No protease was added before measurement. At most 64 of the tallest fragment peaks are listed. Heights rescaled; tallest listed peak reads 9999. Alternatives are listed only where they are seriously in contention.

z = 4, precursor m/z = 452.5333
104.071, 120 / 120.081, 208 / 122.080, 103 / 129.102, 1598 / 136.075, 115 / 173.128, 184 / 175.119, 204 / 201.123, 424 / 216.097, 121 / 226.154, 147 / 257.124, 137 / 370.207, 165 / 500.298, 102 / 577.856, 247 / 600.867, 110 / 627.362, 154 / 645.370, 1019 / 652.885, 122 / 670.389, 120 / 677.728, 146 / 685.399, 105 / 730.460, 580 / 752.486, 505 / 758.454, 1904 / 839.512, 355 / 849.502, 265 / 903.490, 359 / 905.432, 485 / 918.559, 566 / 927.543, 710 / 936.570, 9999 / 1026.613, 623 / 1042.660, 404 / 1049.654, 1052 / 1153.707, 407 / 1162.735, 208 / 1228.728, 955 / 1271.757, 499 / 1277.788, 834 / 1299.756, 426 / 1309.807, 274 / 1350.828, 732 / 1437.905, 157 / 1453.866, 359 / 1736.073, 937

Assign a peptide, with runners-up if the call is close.
#1 AGQLKFIIPSPKRPVR [0.99]

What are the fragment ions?
- 175.12: y1
- 752.49: y6
- 839.51: y7
- 936.57: y8
- 1049.65: y9
- 1162.74: y10
- 1309.81: y11
- 1437.91: y12
- 1736.07: y15
- 257.12: b3
- 370.21: b4
- 645.37: b6
- 758.45: b7
- 918.56: y8-H2O
- 627.36: b6-H2O
- 730.46: a7
- 226.15: int. PK
- 120.08: Imm-F

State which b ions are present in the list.
b3, b4, b6 and b7.

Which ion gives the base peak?
m/z 936.570 is due to y8, that is, the last 8 residues (PSPKRPVR), charge 1+.

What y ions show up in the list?
y1, y6, y7, y8, y9, y10, y11, y12 and y15.